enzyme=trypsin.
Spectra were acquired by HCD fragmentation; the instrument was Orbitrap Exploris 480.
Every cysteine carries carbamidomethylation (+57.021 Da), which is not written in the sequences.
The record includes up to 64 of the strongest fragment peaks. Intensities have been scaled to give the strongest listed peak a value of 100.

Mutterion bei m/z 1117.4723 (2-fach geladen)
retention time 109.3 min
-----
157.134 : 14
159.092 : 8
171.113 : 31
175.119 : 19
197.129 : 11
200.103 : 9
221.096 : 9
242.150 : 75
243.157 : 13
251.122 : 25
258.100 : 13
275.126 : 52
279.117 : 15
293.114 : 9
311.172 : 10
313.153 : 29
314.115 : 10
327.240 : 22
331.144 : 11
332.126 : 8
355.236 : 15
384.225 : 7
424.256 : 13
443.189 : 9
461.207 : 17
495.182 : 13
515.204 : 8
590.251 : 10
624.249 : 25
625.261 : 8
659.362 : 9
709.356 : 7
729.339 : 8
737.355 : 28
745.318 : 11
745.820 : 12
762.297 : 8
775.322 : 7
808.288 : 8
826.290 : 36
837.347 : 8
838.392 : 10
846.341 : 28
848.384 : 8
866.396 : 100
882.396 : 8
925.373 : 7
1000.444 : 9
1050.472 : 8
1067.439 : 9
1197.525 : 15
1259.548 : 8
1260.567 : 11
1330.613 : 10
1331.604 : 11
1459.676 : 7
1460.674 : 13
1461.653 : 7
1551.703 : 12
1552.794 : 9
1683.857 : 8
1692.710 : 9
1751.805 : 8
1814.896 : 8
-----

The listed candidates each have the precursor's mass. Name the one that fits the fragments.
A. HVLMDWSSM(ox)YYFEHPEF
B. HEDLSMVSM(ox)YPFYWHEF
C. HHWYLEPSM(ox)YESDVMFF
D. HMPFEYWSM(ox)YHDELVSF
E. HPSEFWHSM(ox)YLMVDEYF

Choice C (HHWYLEPSM(ox)YESDVMFF).

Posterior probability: 0.98
Matched peaks:
y2 +FF	313.153
y6	745.318
b2 +HH	275.126
b3 +W	461.207
b5 +YL	737.355
b6 +E	866.396
b8 +PS	1050.472
b9 +M(ox)	1197.525
b13^2	846.341
b3-18	443.189
b6-18	848.384
b9-18^2	590.251
b13-18^2	837.347
a5	709.356
int(PSM(ox)-18)	314.115
int(PSM(ox))	332.126
immonium W	159.092